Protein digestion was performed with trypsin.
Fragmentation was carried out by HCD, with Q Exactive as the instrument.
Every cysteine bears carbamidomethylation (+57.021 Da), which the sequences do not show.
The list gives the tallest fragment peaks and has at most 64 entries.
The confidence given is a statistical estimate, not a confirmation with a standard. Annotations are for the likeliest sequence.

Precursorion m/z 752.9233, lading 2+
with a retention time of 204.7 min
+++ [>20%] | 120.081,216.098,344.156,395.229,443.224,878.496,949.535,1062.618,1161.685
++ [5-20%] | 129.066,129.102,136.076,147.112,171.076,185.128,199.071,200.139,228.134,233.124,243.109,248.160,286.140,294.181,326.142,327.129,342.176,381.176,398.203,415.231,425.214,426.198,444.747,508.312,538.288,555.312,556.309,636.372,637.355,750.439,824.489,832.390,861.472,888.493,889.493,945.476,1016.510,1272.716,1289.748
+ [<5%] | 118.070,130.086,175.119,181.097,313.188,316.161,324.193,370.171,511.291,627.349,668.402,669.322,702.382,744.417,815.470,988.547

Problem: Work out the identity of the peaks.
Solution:
* 147.11 = y1 +K
* 248.16 = y2 +T
* 395.23 = y3 +F
* 508.31 = y4 +L
* 637.36 = y5 +E
* 750.44 = y6 +I
* 878.50 = y7 +Q
* 949.54 = y8 +A
* 1062.62 = y9 +L
* 1161.69 = y10 +V
* 1289.75 = y11 +Q
* 216.10 = b2 +TN
* 344.16 = b3 +Q
* 443.22 = b4 +V
* 556.31 = b5 +L
* 627.35 = b6 +A
* 129.10 = y1-H2O
* 130.09 = y1-NH3
* 861.47 = y7-NH3
* 1272.72 = y11-NH3
* 636.37 = y11-H2O^2+
* 199.07 = b2-NH3
* 326.14 = b3-H2O
* 327.13 = b3-NH3
* 425.21 = b4-H2O
* 426.20 = b4-NH3
* 316.16 = a3
* 415.23 = a4
* 185.13 = int. LA
* 200.14 = int. QV-CO
* 228.13 = int. QV
* 243.11 = int. NQ
* 313.19 = int. LAQ
* 342.18 = int. NQV
* 120.08 = imm F

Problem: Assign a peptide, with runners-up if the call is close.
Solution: TNQVLAQIELFTK (99%)

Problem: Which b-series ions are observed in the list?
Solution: b2, b3, b4, b5 and b6.

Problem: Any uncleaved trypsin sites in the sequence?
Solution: Missed cleavages: none.